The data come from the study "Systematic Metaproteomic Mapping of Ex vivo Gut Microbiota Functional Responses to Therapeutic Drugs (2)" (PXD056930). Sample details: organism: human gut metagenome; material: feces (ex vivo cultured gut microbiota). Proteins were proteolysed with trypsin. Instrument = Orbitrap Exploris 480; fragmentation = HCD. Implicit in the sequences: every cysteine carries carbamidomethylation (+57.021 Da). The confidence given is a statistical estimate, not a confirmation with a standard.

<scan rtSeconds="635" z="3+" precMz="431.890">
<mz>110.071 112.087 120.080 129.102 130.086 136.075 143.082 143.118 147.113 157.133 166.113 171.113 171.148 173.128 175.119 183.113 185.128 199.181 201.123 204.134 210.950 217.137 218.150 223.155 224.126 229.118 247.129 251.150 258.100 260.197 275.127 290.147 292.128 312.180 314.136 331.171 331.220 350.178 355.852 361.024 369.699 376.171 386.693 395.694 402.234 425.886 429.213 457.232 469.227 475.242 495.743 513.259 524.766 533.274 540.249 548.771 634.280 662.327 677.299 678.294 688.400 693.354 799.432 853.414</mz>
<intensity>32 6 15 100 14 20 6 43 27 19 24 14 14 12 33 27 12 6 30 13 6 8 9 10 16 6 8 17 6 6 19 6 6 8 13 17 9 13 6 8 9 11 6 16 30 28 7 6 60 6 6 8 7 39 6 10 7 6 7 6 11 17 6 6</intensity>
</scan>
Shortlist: {"EVKFESQDRR": "99%"}
Backbone bonds with an ion: 6 of 9; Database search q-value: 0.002; Observed mass: 1292.648 Da; Order taken from the database: E1-V2, S6-D8
Fragment assignments:
112.087: imm. R-NH3
120.080: imm. F
166.113: y2++
175.119: y1
201.123: a2
229.118: b2
331.171: y5++
331.220: y2
355.852: y8+++
395.694: y6++
425.886: precursor-H2O+++
469.227: y7++
524.766: y8-NH3++
533.274: y8++